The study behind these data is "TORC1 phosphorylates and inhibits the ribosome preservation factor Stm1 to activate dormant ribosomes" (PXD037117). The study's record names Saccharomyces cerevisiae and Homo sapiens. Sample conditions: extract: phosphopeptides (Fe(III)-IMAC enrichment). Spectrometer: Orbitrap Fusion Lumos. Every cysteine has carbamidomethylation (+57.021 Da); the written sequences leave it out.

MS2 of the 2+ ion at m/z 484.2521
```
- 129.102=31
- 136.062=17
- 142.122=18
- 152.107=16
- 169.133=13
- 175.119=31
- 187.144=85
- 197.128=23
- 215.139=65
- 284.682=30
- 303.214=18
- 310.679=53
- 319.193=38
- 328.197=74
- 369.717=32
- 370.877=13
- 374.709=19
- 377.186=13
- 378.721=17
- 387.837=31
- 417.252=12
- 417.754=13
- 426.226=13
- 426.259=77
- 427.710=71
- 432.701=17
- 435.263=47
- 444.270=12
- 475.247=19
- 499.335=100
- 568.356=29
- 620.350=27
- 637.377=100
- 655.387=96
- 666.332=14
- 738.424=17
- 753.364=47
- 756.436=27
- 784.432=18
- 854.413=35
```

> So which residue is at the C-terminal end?
Arginine, R.

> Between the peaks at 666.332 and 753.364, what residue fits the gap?
Delta = 87.032; match: serine (S) (residue mass 87.032).

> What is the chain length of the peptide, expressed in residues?
Length: 8 residues.

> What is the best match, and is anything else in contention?
1. LTSS[+79.9663]PVKR, 0.99

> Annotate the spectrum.
ion	m/z
y(4)	499.335
y(6)-98	655.387
a(2)	187.144
y(6)-98^2+	328.197
y(7)^2+	427.710
b(2)	215.139
p-98^2+	435.263
y(6)	753.364
y(7)	854.413
y(1)	175.119
y(5)-98^2+	284.682
y(5)-98	568.356
y(7)-98	756.436
b(2)-18	197.128
p-18^2+	475.247
y(2)	303.214
y(7)-98^2+	378.721
y(5)	666.332
y(6)^2+	377.186

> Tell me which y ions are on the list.
y1, y2, y4, y5, y6 and y7.

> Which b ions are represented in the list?
b2.